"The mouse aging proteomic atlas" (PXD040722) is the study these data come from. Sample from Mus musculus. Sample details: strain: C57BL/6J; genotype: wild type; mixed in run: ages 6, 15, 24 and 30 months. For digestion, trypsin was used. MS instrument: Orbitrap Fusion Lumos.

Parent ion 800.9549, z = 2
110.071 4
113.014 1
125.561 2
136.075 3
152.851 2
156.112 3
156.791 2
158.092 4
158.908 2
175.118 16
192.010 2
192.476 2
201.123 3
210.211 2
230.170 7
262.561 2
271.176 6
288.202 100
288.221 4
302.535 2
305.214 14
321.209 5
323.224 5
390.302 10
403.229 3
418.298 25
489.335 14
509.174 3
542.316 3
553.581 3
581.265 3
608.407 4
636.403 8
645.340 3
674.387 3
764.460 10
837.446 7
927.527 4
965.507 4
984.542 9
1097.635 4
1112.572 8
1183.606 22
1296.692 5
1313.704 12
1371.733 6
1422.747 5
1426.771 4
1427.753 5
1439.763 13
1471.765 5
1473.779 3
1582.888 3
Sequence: [+304.2071]-IAFQYGITDLR - 99%
Modified residues: a TMTpro tag on the N-terminus | Mass error: +0.4 ppm | Intensity explained: 72% | Bonds covered: 10 of 10 | Order not shown by the fragments: none
Identified fragments:
ion	m/z
y1	175.118
y2	288.202
y3	403.229
y6	674.387
y7	837.446
y8	965.507
y9	1112.572
y10	1183.606
b1	418.298
b2	489.335
b3	636.403
b4	764.460
b5	927.527
b6	984.542
b7	1097.635
b9	1313.704
y1-17	158.092
y2-17	271.176
a1	390.302
a3	608.407
imm(Y)	136.075
tag ion	305.214